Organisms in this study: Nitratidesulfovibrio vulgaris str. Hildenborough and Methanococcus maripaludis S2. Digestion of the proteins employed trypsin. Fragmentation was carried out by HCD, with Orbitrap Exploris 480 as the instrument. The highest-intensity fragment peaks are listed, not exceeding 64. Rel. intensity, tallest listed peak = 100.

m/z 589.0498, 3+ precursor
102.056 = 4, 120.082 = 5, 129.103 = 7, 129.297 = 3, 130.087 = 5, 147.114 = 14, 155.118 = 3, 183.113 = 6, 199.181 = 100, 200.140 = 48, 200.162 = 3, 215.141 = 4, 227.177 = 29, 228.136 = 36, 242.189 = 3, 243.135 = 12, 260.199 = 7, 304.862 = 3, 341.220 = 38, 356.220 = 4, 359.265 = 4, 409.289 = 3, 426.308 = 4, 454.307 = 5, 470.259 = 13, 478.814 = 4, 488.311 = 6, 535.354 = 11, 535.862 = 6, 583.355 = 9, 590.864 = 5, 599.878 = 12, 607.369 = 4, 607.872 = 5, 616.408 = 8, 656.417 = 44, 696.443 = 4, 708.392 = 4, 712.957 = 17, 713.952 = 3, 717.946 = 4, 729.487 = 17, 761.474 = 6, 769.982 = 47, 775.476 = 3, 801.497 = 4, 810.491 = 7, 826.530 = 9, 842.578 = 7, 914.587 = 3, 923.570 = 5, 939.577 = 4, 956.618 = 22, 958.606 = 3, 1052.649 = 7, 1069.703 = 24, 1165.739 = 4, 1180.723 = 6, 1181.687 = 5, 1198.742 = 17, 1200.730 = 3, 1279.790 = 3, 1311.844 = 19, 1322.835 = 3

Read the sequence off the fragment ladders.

Converting the precursor at m/z 589.0498 (3+) to neutral mass gives 1764.128 Da.

Starting from water plus a proton (19.018), the y series reads from the C-terminus:
y1 147.114: +128.096 = K
y2 260.199: +113.085 = L/I
y3 359.265: +99.066 = V
y4 488.311: +129.046 = E
y5 616.408: +128.097 = K
y6 729.487: +113.079 = L/I
y7 842.578: +113.091 = L/I
y8 956.618: +114.040 = N
y9 1069.703: +113.085 = L/I
y10 1198.742: +129.039 = E
y11 1311.844: +113.102 = L/I
Difference between MH+ and the last y ion: 453.29 = an unread stretch

Reading from the N-terminal end, the b series starts at a proton (1.007):
b2 227.177: +226.170 = tentatively L/I + L/I
b3 341.220: +114.043 = N
b4 454.307: +113.087 = L/I
b6 696.443: +242.136 = a gap that could be E + L/I, or K + N
b8 923.570: +227.127 = a gap that could be A + R, or L/I + N, or Q + V

Partial sequence: [226.170]NLLELNLLKEVLK. Mass does not tell L from I, so L stands for either.

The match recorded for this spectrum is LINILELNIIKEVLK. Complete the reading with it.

226.170 = LI (calculated 226.168)
Peptide mass: 1764.112 Da (calculated).

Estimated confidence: 0.99
Assigned peaks: 102.056: imm E | 129.103: y1-H2O | 130.087: y1-NH3 | 147.114: y1 | 199.181: a2 | 200.140: IN-CO internal | 215.141: LE-CO internal | 227.177: b2 | 228.136: IN internal | 242.189: y2-H2O | 243.135: LE internal | 260.199: y2 | 341.220: b3 | 356.220: ILE internal | 359.265: y3 | 426.308: a4 | 454.307: b4 | 478.814: y8++ | 488.311: y4 | 535.354: y9++ | 590.864: y10-H2O++ | 599.878: y10++ | 616.408: y5 | 656.417: y11++ | 696.443: b6 | 712.957: y12++ | 729.487: y6 | 761.474: y13-NH3++ | 769.982: y13++ | 801.497: b14-NH3++ | 826.530: y14++ | 842.578: y7 | 923.570: b8 | 939.577: y8-NH3 | 956.618: y8 | 1069.703: y9 | 1180.723: y10-H2O | 1198.742: y10 | 1311.844: y11